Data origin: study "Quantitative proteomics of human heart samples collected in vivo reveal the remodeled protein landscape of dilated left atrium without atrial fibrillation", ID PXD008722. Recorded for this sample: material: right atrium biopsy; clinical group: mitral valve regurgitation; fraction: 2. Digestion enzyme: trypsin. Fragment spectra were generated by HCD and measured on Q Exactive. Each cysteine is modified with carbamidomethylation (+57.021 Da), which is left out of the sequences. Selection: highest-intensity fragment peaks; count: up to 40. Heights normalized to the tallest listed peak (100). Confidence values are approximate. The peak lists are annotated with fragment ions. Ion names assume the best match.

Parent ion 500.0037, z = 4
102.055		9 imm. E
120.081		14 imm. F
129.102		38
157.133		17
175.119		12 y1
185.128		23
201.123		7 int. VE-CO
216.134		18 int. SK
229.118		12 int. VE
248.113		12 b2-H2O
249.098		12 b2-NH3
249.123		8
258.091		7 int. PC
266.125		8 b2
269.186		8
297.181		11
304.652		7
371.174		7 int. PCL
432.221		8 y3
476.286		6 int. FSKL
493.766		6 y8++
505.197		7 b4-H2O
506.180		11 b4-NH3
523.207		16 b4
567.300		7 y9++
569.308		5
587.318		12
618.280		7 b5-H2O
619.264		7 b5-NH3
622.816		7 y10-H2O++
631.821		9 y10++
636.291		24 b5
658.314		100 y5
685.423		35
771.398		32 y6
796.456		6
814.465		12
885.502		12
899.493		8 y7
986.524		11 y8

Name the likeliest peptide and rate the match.
QHPCLVEFSKLPEQER
Confidence: secure, 99%
Could also be: -

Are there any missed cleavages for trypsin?
missed=1; after K10.

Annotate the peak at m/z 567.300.
The ion y9++ accounts for m/z 567.300: the last 9 residues (FSKLPEQER), charge 2+.

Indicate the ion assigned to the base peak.
At m/z 658.314 the ion is y5, which denotes the last 5 residues (PEQER), charge 1+.